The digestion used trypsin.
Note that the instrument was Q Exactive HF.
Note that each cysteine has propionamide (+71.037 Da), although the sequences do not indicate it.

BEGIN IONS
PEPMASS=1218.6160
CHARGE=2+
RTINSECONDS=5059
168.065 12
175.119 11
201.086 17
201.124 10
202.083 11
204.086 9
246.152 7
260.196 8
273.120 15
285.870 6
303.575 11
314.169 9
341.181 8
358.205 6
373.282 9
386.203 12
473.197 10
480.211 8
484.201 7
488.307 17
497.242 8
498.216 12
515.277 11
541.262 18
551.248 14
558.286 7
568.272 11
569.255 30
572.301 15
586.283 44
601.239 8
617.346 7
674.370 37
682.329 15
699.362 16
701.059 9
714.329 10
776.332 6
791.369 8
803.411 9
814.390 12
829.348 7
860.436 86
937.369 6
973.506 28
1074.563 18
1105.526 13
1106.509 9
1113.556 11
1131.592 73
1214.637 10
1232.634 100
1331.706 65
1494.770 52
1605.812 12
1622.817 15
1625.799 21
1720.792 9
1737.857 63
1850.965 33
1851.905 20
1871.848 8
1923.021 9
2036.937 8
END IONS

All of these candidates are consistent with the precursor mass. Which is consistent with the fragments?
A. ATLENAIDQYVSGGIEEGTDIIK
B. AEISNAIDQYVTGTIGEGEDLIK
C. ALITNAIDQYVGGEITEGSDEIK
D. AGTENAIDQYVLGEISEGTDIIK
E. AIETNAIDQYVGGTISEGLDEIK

B
b and y ions matched in the spectrum: 5 for A, 22 for B, 1 for C, 4 for D and 5 for E.

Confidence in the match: 0.99
Assignments: 201.086 -> b2, 201.124 -> internal IS, 202.083 -> internal SN, 260.196 -> y2, 273.120 -> internal SNA, 314.169 -> b3, 373.282 -> y3, 386.203 -> internal ISNA, 488.307 -> y4, 497.242 -> b5-H2O, 498.216 -> b5-NH3, 558.286 -> a6, 568.272 -> b6-H2O, 569.255 -> b6-NH3, 586.283 -> b6, 617.346 -> y5, 674.370 -> y6, 682.329 -> b7-NH3, 699.362 -> b7, 803.411 -> y7, 814.390 -> b8, 860.436 -> y8, 973.506 -> y9, 1074.563 -> y10, 1105.526 -> b10, 1131.592 -> y11, 1214.637 -> y12-H2O, 1232.634 -> y12, 1331.706 -> y13, 1494.770 -> y14, 1605.812 -> y15-NH3, 1622.817 -> y15, 1737.857 -> y16, 1850.965 -> y17